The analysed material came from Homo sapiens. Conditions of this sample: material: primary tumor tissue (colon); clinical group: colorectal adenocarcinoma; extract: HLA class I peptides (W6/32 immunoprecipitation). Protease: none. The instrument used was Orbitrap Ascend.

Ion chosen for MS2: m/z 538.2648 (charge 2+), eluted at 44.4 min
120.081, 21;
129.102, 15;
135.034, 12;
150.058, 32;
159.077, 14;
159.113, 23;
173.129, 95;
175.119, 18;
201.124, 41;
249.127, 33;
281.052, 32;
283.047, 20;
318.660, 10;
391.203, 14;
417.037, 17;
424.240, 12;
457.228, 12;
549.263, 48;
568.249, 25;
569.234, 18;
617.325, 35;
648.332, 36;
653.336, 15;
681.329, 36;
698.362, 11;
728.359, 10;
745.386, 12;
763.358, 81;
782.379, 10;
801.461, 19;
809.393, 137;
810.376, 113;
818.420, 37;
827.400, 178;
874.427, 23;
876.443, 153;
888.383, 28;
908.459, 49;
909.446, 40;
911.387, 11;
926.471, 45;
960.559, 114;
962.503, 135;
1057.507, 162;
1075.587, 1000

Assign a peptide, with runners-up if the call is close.
QEGRNIEVM
Confidence in the match: confident, 99%

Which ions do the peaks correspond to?
150.06 y1
249.13 y2
818.42 y7
698.36 b6
827.40 b7
926.47 b8
568.25 b5-NH3
681.33 b6-NH3
809.39 b7-H2O
810.38 b7-NH3
908.46 b8-H2O
909.45 b8-NH3